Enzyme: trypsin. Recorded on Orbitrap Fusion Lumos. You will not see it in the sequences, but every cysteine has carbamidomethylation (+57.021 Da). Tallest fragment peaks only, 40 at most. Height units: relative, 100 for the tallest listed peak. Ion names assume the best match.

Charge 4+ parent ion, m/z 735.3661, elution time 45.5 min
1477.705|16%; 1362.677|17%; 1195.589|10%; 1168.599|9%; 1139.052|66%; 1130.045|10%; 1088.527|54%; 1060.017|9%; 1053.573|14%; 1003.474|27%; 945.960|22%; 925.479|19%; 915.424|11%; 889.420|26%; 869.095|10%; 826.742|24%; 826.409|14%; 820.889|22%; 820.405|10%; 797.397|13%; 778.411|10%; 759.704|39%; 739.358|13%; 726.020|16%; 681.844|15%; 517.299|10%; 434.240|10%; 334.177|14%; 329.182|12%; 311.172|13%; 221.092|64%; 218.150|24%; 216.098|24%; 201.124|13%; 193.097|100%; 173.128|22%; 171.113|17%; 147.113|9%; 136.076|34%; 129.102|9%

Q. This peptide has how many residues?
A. Length: 27 residues.

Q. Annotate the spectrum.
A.
ion	m/z
y1-H2O	129.102
Imm-Y	136.076
y1	147.113
internal LG	171.113
a2	193.097
y2-NH3	201.124
internal GAS	216.098
y2	218.150
b2	221.092
y3-H2O	329.182
b3	334.177
y5	517.299
y12 2+	681.844
y19 3+	726.020
y13 2+	739.358
y20 3+	759.704
y7	778.411
y21 3+	797.397
y14 2+	820.889
y22 3+	826.409
y22 3+ 13C	826.742
y24 3+	869.095
y15 2+	889.420
y8	925.479
y16 2+	945.960
y17 2+	1003.474
y9	1053.573
y18 2+	1060.017
y19 2+	1088.527
y20-H2O 2+	1130.045
y20 2+	1139.052
y10	1168.599
y21 2+	1195.589
y12	1362.677
y13	1477.705

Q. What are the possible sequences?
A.
- GYLGASLTGLDLHYN[Deamidated]GHDKFNFGLEAK, probability 99%

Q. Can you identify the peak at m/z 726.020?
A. The m/z 726.020 peak is y19 3+, meaning the last 19 residues (GLDLHYNGHDKFNFGLEAK), charge 3+.